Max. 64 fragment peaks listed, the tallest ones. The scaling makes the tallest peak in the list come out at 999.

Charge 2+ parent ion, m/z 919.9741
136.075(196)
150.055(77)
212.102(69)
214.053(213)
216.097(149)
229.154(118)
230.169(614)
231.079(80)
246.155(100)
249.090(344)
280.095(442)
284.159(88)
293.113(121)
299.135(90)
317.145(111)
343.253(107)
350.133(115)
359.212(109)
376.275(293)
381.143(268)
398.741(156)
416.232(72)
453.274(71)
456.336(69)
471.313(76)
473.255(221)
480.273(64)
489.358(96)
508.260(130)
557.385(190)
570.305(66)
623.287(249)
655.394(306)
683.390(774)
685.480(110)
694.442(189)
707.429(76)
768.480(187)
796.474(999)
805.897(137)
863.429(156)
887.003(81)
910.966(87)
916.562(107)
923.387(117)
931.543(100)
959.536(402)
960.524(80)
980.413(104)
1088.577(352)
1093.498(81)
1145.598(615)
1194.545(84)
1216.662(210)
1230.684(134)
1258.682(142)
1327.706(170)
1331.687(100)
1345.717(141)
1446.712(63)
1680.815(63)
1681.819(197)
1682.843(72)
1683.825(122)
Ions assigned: {"280.095": "y2", "381.143": "y3", "359.212": "b1", "416.232": "b2", "473.255": "b3", "570.305": "b4", "683.390": "b5", "796.474": "b6", "959.536": "b7", "1088.577": "b8", "1145.598": "b9", "1258.682": "b10", "1345.717": "b11", "216.097": "y2-CH4SO", "317.145": "y3-CH4SO", "1327.706": "b11-H2O", "655.394": "a5", "768.480": "a6", "931.543": "a7", "1230.684": "a10", "910.966": "precursor-H2O^2", "212.102": "int. GGP", "231.079": "int. TM[Oxidation]-H2O", "249.090": "int. TM[Oxidation]", "293.113": "int. YE", "350.133": "int. YEG", "136.075": "imm. Y", "230.169": "cleaved tag"}
ID: [TMT6plex]-EGGPLLYEGISLTM[Oxidation]N (99%)
Chemical formula: C78[13C]4H132N17[15N]O27S
Theoretical neutral mass: 1837.9335 Da
Share of listed intensity explained: 63%
Bond coverage: 13 of 14
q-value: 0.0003
Measured neutral mass: 1837.934 Da
Specificity: one end was not made by the enzyme
Residues whose order the peaks leave open: M14-N15

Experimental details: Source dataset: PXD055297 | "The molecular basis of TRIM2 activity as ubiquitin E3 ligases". The study covers Homo sapiens and Mus musculus. Sample details: method: TMT isobaric labelling, high pH reversed-phase fractionation, nanoLC-MS/MS DDA; fraction: fraction 11. Proteolysis was carried out with trypsin. Fragmentation: HCD.